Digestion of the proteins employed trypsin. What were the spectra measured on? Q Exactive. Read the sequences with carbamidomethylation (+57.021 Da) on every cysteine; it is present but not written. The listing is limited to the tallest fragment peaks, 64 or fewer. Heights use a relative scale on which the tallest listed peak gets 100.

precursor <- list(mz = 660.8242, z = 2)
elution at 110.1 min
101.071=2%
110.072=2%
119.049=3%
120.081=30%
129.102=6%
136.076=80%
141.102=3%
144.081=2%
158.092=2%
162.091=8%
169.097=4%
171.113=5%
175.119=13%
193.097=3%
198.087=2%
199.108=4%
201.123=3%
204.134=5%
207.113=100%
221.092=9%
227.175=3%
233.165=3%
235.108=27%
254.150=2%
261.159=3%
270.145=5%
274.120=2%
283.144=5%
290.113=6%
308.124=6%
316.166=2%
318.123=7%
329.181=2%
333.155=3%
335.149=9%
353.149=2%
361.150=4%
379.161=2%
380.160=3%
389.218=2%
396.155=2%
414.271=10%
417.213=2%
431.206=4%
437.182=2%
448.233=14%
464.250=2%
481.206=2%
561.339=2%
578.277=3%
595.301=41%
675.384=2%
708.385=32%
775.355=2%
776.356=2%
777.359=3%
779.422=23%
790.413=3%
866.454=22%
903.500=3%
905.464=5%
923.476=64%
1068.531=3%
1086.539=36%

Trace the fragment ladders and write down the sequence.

The precursor appears at m/z 660.8242 with charge 2+; its neutral mass is 1319.634 Da.

Stepping through the y ions from the C-terminus, beginning from water plus a proton (19.018):
y1 175.119: +156.101 = R
y2 335.149: +160.030 = C(+57.02)
y3 448.233: +113.084 = L/I
y4 595.301: +147.068 = F
y5 708.385: +113.084 = L/I
y6 779.422: +71.037 = A
y7 866.454: +87.032 = S
y8 923.476: +57.022 = G
y9 1086.539: +163.063 = Y
Remainder from the last y ion to MH+: 234.10 = a gap, perhaps A + Y, or F + S, or H + P

These steps get as far as (234.10 Da)YGSALFLCR, leaving the gaps open. I and L are not distinguished.

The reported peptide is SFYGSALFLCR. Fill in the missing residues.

SF weighs 234.100, for the gap of 234.10.
Whole peptide: calculated 1319.633 Da, measured 1319.634.

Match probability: 0.99
Fragment assignments:
120.081  imm(F)
136.076  imm(Y)
158.092  y1-NH3
175.119  y1
193.097  internal YG-CO
207.113  a2
221.092  internal YG
233.165  internal LF-CO
235.108  b2
261.159  internal LF
274.120  internal LC
290.113  internal YGS-H2O
308.124  internal YGS
318.123  y2-NH3
329.181  internal GSAL
335.149  y2
379.161  internal YGSA
380.160  b3-H2O
431.206  y3-NH3
437.182  b4-H2O
448.233  y3
578.277  y4-NH3
595.301  y4
708.385  y5
779.422  y6
866.454  y7
905.464  y8-H2O
923.476  y8
1068.531  y9-H2O
1086.539  y9
Probable co-eluting peptide: TPAFLNNFPLGK, 2+, precursor 659.86. Ions: b2 199.108, y2 204.134, b3 270.145, y4 414.271, b4 417.213, y5 561.339, y6 675.384